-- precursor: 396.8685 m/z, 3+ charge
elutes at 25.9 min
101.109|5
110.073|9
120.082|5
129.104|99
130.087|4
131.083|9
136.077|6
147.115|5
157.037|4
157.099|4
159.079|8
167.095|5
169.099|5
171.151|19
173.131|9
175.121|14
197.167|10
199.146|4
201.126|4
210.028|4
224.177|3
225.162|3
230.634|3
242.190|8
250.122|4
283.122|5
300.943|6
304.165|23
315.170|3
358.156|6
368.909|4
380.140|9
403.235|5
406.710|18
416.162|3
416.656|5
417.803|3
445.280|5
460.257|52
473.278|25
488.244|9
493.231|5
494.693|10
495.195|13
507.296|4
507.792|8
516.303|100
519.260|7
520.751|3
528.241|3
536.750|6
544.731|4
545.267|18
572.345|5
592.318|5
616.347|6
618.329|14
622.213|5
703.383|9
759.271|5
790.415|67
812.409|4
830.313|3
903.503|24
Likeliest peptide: VNYH[+57.0215]VENTR (confidence 40%)
Precursor neutral mass: 1187.584 Da
Assignments:
  110.073 imm. H
  136.077 imm. Y
  175.121 y1
  406.710 y6(2+)
  488.244 y7(2+)
  519.260 y4
  536.750 y8-NH3(2+)
  545.267 y8(2+)
  618.329 y5
  812.409 y6

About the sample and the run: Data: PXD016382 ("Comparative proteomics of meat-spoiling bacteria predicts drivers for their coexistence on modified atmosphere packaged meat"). The sample: material: bacterial cells; medium: meat simulation medium; time: exponential growth phase. The protein sample was treated with trypsin for digestion. Instrument and fragmentation method: Q Exactive HF-X, HCD.